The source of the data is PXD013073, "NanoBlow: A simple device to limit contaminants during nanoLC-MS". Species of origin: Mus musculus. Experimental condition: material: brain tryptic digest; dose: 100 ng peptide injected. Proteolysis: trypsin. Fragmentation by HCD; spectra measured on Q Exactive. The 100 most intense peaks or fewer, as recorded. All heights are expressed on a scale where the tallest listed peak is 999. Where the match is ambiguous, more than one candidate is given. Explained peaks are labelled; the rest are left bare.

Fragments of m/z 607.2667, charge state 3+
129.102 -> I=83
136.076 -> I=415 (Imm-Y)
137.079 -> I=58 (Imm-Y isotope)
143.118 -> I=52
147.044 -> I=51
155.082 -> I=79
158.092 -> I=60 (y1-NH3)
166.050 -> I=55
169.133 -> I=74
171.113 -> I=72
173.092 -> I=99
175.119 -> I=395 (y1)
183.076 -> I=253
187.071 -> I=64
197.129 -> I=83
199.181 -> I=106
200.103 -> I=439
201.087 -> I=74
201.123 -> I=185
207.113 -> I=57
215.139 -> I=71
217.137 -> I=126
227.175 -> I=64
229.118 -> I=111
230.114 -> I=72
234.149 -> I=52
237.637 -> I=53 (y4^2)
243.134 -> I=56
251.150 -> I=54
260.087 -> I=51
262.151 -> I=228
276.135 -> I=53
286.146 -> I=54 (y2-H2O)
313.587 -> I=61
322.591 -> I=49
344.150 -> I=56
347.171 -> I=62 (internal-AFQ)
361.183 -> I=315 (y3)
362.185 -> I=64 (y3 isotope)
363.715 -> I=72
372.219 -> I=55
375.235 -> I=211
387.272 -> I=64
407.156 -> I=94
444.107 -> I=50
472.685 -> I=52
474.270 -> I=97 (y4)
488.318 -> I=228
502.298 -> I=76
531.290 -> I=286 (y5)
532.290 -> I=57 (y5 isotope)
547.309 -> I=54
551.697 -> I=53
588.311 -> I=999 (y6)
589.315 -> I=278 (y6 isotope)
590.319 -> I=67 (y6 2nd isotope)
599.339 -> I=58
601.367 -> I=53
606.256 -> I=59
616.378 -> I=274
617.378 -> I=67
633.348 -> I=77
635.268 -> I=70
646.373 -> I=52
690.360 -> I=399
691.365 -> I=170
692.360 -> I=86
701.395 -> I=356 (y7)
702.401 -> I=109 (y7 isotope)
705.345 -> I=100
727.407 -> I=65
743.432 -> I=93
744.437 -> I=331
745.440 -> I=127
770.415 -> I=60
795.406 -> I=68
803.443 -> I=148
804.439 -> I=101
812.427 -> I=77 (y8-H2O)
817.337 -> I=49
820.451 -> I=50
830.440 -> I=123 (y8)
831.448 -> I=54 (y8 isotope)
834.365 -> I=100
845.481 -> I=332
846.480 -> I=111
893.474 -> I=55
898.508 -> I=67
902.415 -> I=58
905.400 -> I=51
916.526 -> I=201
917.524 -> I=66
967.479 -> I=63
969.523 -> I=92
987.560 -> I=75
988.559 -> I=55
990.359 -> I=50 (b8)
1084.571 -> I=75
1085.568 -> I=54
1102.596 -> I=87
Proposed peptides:
- EAFQNAYLELGGLGER with an iron(III) ion in place of three protons (+52.911 Da) (unlocalised) - low
Precursor neutral mass: 1818.778 Da